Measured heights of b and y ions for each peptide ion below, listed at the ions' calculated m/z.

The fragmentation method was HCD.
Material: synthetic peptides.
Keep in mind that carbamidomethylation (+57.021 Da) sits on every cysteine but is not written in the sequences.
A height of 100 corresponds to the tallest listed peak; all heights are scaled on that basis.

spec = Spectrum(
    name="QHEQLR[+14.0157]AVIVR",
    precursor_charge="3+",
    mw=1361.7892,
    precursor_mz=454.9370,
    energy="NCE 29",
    peakList={617.87: (13, "y10^2+"), 557.38: (9, "y5"), 549.34: (100, "y9^2+"), 486.34: (3, "y4"), 484.82: (36, "y8^2+"), 420.79: (15, "y7^2+"), 387.27: (6, "y3"), 364.25: (7, "y6^2+"), 266.12: (1, "b2"), 175.12: (11, "y1")}
)

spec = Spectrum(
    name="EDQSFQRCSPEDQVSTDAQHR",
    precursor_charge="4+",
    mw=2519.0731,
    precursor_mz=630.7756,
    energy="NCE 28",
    peakList={913.45: (16, "y8"), 814.38: (95, "y7"), 804.32: (9, "b13^2+"), 759.34: (16, "y19^3+"), 740.29: (5, "b12^2+"), 735.33: (15, "y13^2+"), 727.35: (37, "y6"), 716.66: (61, "y18^3+"), 691.82: (100, "y12^2+"), 687.64: (40, "y17^3+"), 643.29: (12, "y11^2+"), 638.62: (48, "y16^3+"), 626.30: (25, "y5"), 618.26: (17, "b10^2+"), 595.94: (23, "y15^3+"), 578.77: (14, "y10^2+"), 511.27: (16, "y4"), 461.55: (39, "y12^3+"), 457.23: (10, "y8^2+"), 440.24: (9, "y3"), 407.69: (23, "y7^2+"), 373.14: (4, "b3"), 364.18: (9, "y6^2+"), 313.65: (3, "y5^2+"), 312.18: (4, "y2"), 256.14: (3, "y4^2+"), 245.08: (3, "b2"), 175.12: (12, "y1")}
)

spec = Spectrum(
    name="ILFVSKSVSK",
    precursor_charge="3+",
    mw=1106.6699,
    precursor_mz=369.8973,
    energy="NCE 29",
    peakList={881.51: (10, "y8"), 734.44: (60, "y7"), 635.37: (100, "y6"), 548.34: (11, "y5"), 497.80: (15, "y9^2+"), 441.26: (37, "y8^2+"), 420.25: (20, "y4"), 367.72: (15, "y7^2+"), 333.21: (3, "y3"), 318.19: (3, "y6^2+"), 234.14: (17, "y2"), 227.18: (12, "b2"), 147.11: (13, "y1")}
)

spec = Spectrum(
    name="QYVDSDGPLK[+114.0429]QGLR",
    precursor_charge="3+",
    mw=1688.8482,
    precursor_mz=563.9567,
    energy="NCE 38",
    peakList={1299.67: (5, "y11"), 1184.64: (6, "y10"), 1097.61: (8, "y9"), 982.58: (29, "y8"), 975.44: (3, "b9"), 925.56: (25, "y7"), 828.51: (34, "y6"), 765.30: (2, "b7"), 715.42: (83, "y5"), 650.34: (2, "y11^2+"), 592.82: (1, "y10^2+"), 549.31: (2, "y9^2+"), 491.79: (14, "y8^2+"), 473.28: (100, "y4"), 463.28: (34, "y7^2+"), 414.76: (1, "y6^2+"), 391.20: (2, "b3"), 358.21: (4, "y5^2+"), 345.22: (52, "y3"), 292.13: (6, "b2"), 288.20: (6, "y2"), 175.12: (29, "y1")}
)

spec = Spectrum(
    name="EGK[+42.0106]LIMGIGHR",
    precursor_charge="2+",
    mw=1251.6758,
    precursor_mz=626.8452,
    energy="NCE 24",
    peakList={1078.57: (5, "b10"), 896.51: (57, "y8"), 884.49: (8, "b8"), 783.43: (74, "y7"), 771.41: (6, "b7"), 714.39: (8, "b6"), 670.35: (100, "y6"), 583.34: (16, "b5"), 562.32: (16, "y10^2+"), 539.30: (51, "y5"), 533.81: (18, "y9^2+"), 482.28: (8, "y4"), 471.26: (1, "b9^2+"), 470.26: (27, "b4"), 448.76: (4, "y8^2+"), 392.22: (2, "y7^2+"), 369.20: (36, "y3"), 357.18: (51, "b3"), 312.18: (4, "y2"), 175.12: (8, "y1")}
)

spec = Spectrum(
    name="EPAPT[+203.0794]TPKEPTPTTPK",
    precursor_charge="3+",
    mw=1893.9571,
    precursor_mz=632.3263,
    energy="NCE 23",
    peakList={1095.60: (24, "y10"), 870.46: (5, "y8"), 834.94: (57, "y14^2+"), 799.42: (100, "y13^2+"), 741.41: (43, "y7"), 598.83: (18, "y11^2+"), 548.31: (16, "y10^2+"), 543.31: (31, "y5"), 371.21: (20, "y7^2+"), 298.14: (5, "b3"), 272.16: (12, "y5^2+"), 244.17: (50, "y2"), 227.10: (7, "b2")}
)

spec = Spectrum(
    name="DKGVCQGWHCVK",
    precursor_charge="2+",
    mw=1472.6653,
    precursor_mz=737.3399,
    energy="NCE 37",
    peakList={1230.55: (42, "y10"), 1074.46: (72, "y8"), 931.41: (16, "b8"), 914.43: (16, "y7"), 786.37: (78, "y6"), 745.33: (20, "b7"), 729.35: (20, "y5"), 560.25: (24, "b5"), 543.27: (100, "y4"), 406.21: (76, "y3"), 400.22: (26, "b4"), 301.15: (52, "b3"), 246.18: (22, "y2"), 244.13: (44, "b2"), 147.11: (78, "y1")}
)

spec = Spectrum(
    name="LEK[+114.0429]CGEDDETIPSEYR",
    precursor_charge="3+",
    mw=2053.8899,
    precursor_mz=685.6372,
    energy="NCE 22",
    peakList={1404.59: (3, "b11"), 1291.51: (7, "b10"), 1190.46: (2, "b9"), 1061.42: (2, "b8"), 946.39: (1, "b7"), 906.89: (2, "y14^2+"), 865.44: (7, "y7"), 831.37: (2, "b6"), 764.39: (7, "y6"), 702.80: (4, "b11^2+"), 651.31: (100, "y5"), 646.26: (11, "b10^2+"), 595.74: (4, "b9^2+"), 554.26: (4, "y4"), 531.21: (2, "b8^2+"), 485.27: (2, "b3"), 467.22: (2, "y3"), 382.70: (3, "y6^2+"), 338.18: (3, "y2"), 326.16: (26, "y5^2+"), 243.13: (4, "b2")}
)

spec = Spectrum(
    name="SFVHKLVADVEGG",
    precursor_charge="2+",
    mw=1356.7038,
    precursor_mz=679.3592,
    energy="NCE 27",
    peakList={1225.66: (7, "b11"), 1123.61: (6, "y11"), 1096.61: (38, "b10"), 1024.54: (15, "y10"), 997.55: (27, "b9"), 887.48: (11, "y9"), 882.52: (19, "b8"), 811.48: (32, "b7"), 759.39: (3, "y8"), 712.41: (17, "b6"), 646.30: (4, "y7"), 641.84: (25, "b12^2+"), 635.84: (2, "y12^2+"), 613.33: (100, "b11^2+"), 599.33: (36, "b5"), 562.31: (17, "y11^2+"), 548.81: (48, "b10^2+"), 547.24: (11, "y6"), 512.77: (13, "y10^2+"), 499.28: (46, "b9^2+"), 476.20: (5, "y5"), 471.24: (15, "b4"), 441.76: (5, "b8^2+"), 406.24: (2, "b7^2+"), 361.17: (11, "y4"), 334.18: (5, "b3"), 262.10: (26, "y3"), 235.11: (23, "b2"), 133.06: (17, "y2")}
)

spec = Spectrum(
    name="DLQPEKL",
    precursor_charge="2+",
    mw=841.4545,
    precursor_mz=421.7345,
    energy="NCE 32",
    peakList={614.35: (6, "y5"), 486.29: (100, "y4"), 389.24: (19, "y3"), 357.18: (8, "b3"), 260.20: (94, "y2"), 229.12: (44, "b2"), 132.10: (19, "y1")}
)

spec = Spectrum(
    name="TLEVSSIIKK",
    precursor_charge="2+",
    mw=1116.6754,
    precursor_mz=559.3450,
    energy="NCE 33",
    peakList={1016.64: (3, "y9"), 903.55: (100, "y8"), 774.51: (44, "y7"), 675.44: (42, "y6"), 588.41: (8, "y5"), 530.28: (2, "b5"), 508.82: (8, "y9^2+"), 501.38: (2, "y4"), 452.28: (5, "y8^2+"), 388.29: (11, "y3"), 344.18: (24, "b3"), 275.21: (20, "y2"), 215.14: (80, "b2"), 147.11: (31, "y1")}
)

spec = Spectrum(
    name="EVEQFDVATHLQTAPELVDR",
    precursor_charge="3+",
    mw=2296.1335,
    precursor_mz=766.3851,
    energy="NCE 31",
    peakList={1450.76: (9, "y13"), 1379.73: (11, "y12"), 1278.68: (20, "y11"), 1141.62: (44, "y10"), 1035.02: (23, "y18^2+"), 1028.54: (71, "y9"), 970.50: (19, "y17^2+"), 906.47: (74, "y16^2+"), 900.48: (54, "y8"), 832.93: (62, "y15^2+"), 799.43: (33, "y7"), 775.42: (34, "y14^2+"), 728.39: (100, "y6"), 725.89: (33, "y13^2+"), 690.37: (31, "y12^2+"), 639.84: (33, "y11^2+"), 631.34: (14, "y5"), 502.30: (13, "y4"), 486.22: (7, "b4"), 389.21: (10, "y3"), 364.70: (19, "y6^2+"), 358.16: (14, "b3"), 290.15: (7, "y2"), 229.12: (33, "b2"), 175.12: (53, "y1")}
)

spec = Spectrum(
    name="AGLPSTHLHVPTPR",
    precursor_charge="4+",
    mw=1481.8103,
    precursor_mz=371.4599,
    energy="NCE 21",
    peakList={706.40: (1, "y6"), 621.34: (35, "y11^2+"), 572.81: (8, "y10^2+"), 569.34: (2, "y5"), 529.30: (3, "y9^2+"), 478.77: (2, "y8^2+"), 471.27: (11, "y13^3+"), 470.27: (33, "y4"), 457.75: (9, "b9^2+"), 452.26: (10, "y12^3+"), 414.56: (100, "y11^3+"), 373.22: (3, "y3"), 353.70: (1, "y6^2+"), 285.17: (2, "y5^2+"), 272.17: (3, "y2"), 242.15: (3, "b3"), 236.14: (3, "y6^3+"), 235.64: (13, "y4^2+"), 129.07: (3, "b2")}
)

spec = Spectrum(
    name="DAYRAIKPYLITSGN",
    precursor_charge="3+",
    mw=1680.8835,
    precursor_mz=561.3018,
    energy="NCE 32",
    peakList={1191.65: (2, "b10"), 1078.57: (2, "b9"), 818.45: (20, "b7"), 775.42: (5, "b14^2+"), 746.91: (4, "b13^2+"), 703.40: (4, "b12^2+"), 690.36: (65, "b6"), 652.87: (9, "b11^2+"), 596.33: (21, "b10^2+"), 588.83: (1, "y11^2+"), 577.27: (7, "b5"), 539.79: (8, "b9^2+"), 506.24: (6, "b4"), 491.25: (1, "y5"), 458.26: (2, "b8^2+"), 378.16: (4, "y4"), 277.11: (10, "y3"), 190.08: (31, "y2"), 187.07: (4, "b2"), 133.06: (100, "y1")}
)